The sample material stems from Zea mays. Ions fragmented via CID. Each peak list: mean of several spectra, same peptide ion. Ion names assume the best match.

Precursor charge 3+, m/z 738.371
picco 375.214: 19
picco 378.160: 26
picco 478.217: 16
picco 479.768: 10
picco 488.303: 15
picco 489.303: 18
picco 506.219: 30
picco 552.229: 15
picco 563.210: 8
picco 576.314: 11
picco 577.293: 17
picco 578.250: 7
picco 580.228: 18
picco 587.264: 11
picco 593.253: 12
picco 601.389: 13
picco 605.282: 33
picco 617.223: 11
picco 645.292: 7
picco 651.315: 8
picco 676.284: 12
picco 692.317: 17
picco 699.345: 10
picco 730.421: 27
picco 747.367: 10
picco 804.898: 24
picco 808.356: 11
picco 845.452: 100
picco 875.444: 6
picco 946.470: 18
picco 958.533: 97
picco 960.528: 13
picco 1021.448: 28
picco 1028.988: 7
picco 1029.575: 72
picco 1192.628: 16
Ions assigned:
375.214 y3
488.303 y4
601.389 y5
730.421 y6
845.452 y7
958.533 y8
479.768 y8++
1029.575 y9
1192.628 y10
804.898 y14++
378.160 b3
506.219 b5
605.282 b6
692.317 b7
1021.448 b10
587.264 b6-H2O
478.217 a5
577.293 a6
Best candidate: VN[+0.9840]YAGVSTNNYALDEILEVK 0.99
Modified residues: deamidation on N2
Molecular formula: C98H153N23O35
Share of listed intensity explained: 74%
Order not fixed by the main ion series: V1-Y3, A4-G5, T8-N10, E18-K20